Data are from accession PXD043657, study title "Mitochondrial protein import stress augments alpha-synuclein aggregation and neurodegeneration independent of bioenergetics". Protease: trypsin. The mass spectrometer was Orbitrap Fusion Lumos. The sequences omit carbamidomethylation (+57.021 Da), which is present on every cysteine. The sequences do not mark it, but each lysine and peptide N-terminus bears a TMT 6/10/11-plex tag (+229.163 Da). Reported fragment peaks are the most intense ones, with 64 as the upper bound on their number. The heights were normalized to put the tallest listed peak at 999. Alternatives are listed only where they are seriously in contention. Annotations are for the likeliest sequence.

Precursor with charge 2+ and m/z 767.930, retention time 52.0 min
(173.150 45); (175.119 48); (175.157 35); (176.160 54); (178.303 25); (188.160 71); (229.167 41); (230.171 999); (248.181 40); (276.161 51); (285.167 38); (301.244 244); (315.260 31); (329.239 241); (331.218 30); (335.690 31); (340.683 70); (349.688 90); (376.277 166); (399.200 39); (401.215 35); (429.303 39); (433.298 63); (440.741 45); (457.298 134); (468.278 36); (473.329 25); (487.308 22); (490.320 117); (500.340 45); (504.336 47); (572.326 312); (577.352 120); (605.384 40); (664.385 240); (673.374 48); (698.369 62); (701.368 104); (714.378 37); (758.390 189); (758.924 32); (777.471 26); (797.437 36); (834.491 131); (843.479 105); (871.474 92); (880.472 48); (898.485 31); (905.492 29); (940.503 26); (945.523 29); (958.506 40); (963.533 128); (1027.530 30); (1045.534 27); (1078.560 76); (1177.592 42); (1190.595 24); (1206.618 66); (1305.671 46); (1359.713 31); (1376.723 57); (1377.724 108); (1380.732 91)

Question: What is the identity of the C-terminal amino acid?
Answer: It is lysine (K).

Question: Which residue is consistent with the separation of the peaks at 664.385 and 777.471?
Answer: The two peaks differ by 113.086; this matches leucine or isoleucine (L/I), residue mass 113.084.

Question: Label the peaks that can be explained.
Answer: 376.277: y1 +K, 433.298: y2 +G, 490.320: y3 +G, 577.352: y4 +S, 664.385: y5 +S, 777.471: y6 +I, 834.491: y7 +G, 963.533: y8 +E, 1078.560: y9 +D, 1206.618: y10 +Q, 329.239: b1 +V, 457.298: b2 +Q, 572.326: b3 +D, 701.368: b4 +E, 758.390: b5 +G, 871.474: b6 +I, 958.506: b7 +S, 1045.534: b8 +S, 945.523: y8-H2O, 940.503: b7-H2O, 1027.530: b8-H2O, 301.244: a1, 429.303: a2, 673.374: a4, 843.479: a6, 758.924: precursor-H2O++, 230.171: intact tag

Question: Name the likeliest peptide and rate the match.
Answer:
#1 VQDEGISSGGK (very strong)

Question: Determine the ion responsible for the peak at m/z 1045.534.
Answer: That's b8 at m/z 1045.534, in other words the first 8 residues (VQDEGISS), charge 1+.

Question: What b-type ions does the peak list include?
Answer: b1, b2, b3, b4, b5, b6, b7 and b8.

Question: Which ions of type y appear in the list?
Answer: y1, y2, y3, y4, y5, y6, y7, y8, y9 and y10.